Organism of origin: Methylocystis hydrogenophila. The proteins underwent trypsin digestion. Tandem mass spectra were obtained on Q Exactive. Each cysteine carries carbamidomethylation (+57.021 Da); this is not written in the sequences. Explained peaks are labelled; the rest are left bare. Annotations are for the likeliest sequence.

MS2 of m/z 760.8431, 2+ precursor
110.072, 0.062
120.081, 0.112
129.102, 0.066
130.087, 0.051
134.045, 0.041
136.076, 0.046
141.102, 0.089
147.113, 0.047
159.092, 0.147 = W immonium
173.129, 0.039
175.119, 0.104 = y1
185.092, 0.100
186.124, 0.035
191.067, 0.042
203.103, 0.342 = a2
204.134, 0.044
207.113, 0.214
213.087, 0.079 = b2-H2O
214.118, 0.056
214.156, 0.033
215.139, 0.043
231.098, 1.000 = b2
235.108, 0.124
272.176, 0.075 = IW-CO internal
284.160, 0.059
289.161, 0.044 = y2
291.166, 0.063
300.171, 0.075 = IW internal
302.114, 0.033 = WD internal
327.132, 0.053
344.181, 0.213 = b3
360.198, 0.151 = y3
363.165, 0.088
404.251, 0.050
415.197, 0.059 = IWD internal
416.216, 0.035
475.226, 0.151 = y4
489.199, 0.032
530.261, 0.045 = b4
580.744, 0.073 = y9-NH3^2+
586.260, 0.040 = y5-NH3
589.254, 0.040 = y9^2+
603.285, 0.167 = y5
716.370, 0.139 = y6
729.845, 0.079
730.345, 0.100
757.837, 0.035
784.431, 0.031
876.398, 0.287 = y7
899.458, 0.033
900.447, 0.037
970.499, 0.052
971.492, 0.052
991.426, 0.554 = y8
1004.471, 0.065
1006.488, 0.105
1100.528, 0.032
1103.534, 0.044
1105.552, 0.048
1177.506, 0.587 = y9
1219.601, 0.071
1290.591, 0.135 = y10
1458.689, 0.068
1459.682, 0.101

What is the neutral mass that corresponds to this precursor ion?
First m/z − 1.00728, then × 2: 1519.672 Da.

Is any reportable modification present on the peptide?
No modifications to list.

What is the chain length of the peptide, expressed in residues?
It contains 12 residues.

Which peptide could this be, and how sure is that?
* TEIWDCLQDANR (confidence 99%)
Probably co-isolated: SFQIGDTAPDFEADTTQGHIK (3+, m/z 760.02): y1 147.113, b2 235.108, b3 363.165, y7 784.431, y8 899.458, y9 970.499, y13 1458.689